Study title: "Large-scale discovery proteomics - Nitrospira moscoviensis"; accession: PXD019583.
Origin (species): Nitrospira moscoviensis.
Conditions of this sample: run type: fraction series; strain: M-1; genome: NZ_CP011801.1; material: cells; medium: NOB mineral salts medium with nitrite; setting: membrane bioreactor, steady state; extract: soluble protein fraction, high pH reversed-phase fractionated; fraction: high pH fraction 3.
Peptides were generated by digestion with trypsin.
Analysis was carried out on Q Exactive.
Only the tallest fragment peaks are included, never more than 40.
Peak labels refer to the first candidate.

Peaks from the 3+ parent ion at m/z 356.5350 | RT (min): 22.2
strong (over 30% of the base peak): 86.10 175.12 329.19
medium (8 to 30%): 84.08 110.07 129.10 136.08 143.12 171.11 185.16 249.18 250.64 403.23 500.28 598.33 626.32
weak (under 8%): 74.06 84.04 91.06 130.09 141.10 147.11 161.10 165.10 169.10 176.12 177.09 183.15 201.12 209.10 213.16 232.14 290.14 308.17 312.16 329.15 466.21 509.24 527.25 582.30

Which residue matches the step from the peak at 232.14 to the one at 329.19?
The gap comes to 97.05. The residue that fits is proline (P), residue mass 97.05.

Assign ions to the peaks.
86.10 = immonium L/I; 329.19 = y3; 175.12 = y1; 598.33 = a6; 626.32 = b6; 165.10 = y3++; 527.25 = b5; 74.06 = immonium T; 232.14 = y2; 176.12 = y1 isotope; 509.24 = b5-H2O; 312.16 = y3-NH3; 329.15 = b3

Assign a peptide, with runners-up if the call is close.
DGRPTVIPGR
Chance of being right: 99%

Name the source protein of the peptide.
Chaperone protein DnaK (dnaK, A0A0K2GIK4), residues 21 to 30.